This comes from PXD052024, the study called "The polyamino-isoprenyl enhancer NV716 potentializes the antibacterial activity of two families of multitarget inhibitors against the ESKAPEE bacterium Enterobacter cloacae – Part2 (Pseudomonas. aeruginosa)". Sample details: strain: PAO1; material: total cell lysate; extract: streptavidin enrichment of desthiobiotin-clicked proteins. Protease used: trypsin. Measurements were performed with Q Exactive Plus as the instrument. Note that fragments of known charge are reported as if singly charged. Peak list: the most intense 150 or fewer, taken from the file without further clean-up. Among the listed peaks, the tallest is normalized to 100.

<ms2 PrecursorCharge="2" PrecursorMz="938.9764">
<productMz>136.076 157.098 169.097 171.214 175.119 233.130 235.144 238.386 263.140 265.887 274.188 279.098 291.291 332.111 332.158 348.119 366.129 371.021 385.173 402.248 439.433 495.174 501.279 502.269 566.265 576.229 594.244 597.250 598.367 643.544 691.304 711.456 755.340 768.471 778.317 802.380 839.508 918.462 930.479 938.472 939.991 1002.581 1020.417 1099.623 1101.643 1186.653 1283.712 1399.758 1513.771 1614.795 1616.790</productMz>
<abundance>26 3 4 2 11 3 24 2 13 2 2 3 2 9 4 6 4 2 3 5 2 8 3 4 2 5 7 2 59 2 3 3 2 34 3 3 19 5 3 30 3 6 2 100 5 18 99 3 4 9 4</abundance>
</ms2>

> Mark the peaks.
- y1 +R, 175.119
- y2 +V, 274.188
- y3 +Q, 402.248
- y5 +PV, 598.367
- y6 +L, 711.456
- y7 +G, 768.471
- y8 +A, 839.508
- y9 +Y, 1002.581
- y10 +P, 1099.623
- y11 +S, 1186.653
- y12 +P, 1283.712
- y14 +DD, 1513.771
- y15 +T, 1614.795
- b2 +VY, 263.140
- b5 +TDD, 594.244
- b6 +P, 691.304
- b7 +S, 778.317
- b5-H2O, 576.229
- b9-H2O, 1020.417
- a2, 235.144
- precursor-NH3++, 930.479
- int. TDD, 332.111
- int. YTDD, 495.174
- int. PYAGL, 502.269
- imm(Y), 136.076

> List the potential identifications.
{"VYTDDPSPYAGLPVQVR": "99%"}